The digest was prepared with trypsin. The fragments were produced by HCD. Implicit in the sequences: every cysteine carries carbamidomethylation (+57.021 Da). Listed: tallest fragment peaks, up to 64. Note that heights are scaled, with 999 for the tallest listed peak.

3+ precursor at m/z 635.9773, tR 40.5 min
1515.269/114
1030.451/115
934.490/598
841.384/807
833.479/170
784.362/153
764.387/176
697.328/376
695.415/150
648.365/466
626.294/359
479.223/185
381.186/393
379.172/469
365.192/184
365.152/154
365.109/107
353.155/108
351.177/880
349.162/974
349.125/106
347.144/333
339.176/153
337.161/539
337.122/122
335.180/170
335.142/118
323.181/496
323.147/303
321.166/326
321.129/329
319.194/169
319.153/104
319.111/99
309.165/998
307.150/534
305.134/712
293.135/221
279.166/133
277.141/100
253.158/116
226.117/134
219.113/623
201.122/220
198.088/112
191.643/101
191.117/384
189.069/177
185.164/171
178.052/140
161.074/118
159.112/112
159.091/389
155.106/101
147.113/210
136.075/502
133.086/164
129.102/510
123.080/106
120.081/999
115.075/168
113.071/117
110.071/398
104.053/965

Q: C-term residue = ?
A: K, lysine.

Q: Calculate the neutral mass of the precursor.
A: The m/z less the proton mass (1.00728), all multiplied by 3, is 1904.910 Da.

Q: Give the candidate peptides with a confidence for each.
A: IVGHLDELGMGSAFCTAK, probability 99%

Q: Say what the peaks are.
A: 104.053: imm(M), 110.071: imm(H), 120.081: imm(F), 129.102: y1-H2O, 147.113: y1, 185.164: a2, 201.122: y2-NH3, 305.134: y5-NH3^2+, 319.194: y3, 349.162: y6^2+, 479.223: y4, 626.294: y5, 697.328: y6, 764.387: b7, 784.362: y7, 841.384: y8, 934.490: b9

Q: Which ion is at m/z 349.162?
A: The peak at m/z 349.162 is the ion y6^2+, which here means the last 6 residues (AFCTAK), charge 2+.

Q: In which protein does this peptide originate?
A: Fibrocystin-L (PKHD1L1, Q86WI1), residues 2709 to 2726.